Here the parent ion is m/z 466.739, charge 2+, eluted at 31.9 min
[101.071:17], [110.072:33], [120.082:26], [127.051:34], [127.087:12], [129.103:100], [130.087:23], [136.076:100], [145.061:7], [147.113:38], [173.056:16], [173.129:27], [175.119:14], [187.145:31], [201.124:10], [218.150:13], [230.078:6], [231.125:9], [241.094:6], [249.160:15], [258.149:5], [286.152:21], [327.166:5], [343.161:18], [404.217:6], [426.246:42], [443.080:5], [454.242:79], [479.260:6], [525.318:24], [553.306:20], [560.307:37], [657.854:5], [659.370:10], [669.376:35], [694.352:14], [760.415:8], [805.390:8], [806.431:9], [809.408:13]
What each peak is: 129.103 is y1-H2O+, 130.087 is y1-NH3+, 145.061 is a2+, 147.113 is y1+, 173.056 is b2+, 201.124 is y2-NH3+, 218.150 is y2+, 560.307 is y5+, 760.415 is y7+
Call: GDSLNDLAK
Match probability: 99%
Modified residues: none
Chemical formula: C38H65N11O16
Matched intensity: 28%
Cleavages seen: 4 of 8
Source protein: Urocanate reductase (FUT82_04145, A0A0B7GRK1)
Order not fixed by the main ion series: G1-D2, S3-L4, N5-L7

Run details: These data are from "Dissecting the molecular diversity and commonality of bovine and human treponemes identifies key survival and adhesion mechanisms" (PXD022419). Experimental condition: material: cell pellet. The proteins underwent trypsin digestion. The data come from Q Exactive.